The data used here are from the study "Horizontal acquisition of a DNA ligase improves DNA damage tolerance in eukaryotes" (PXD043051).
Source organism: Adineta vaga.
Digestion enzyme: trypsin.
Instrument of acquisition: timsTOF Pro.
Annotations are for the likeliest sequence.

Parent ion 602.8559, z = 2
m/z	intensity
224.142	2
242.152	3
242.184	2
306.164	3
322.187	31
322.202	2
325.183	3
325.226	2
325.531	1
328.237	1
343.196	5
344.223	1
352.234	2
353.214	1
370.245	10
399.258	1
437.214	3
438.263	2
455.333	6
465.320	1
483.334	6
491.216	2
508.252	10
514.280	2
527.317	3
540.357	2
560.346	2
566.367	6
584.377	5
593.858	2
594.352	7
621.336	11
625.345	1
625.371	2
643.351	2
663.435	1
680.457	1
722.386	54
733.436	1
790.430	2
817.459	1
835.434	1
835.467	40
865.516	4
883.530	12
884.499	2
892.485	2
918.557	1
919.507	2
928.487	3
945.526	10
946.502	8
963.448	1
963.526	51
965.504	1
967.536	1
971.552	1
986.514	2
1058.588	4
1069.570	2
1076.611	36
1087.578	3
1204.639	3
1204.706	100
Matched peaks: 242.152 -> internal-LQ; 242.184 -> b_2; 322.187 -> y_2; 343.196 -> internal-QLT; 352.234 -> b_3-H2O; 353.214 -> b_3-NH3; 370.245 -> b_3; 399.258 -> internal-LTLA; 437.214 -> y_3; 455.333 -> a_4; 465.320 -> b_4-H2O; 483.334 -> b_4; 508.252 -> y_4; 566.367 -> b_5-H2O; 584.377 -> b_5; 621.336 -> y_5; 722.386 -> y_6; 817.459 -> y_7-H2O; 835.467 -> y_7; 865.516 -> b_8-H2O; 883.530 -> b_8; 946.502 -> y_8-NH3; 963.526 -> y_8; 1076.611 -> y_9; 1204.706 -> precursor
Match: KLQLTLADFR (99%)
Modified residues: none
Molecular formula: C55H93N15O15
Monoisotopic mass: 1203.6976 Da
Share of listed intensity explained: 82%
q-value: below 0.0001
Observed mass: 1203.697 Da
Residues the ladder does not order: F9-R10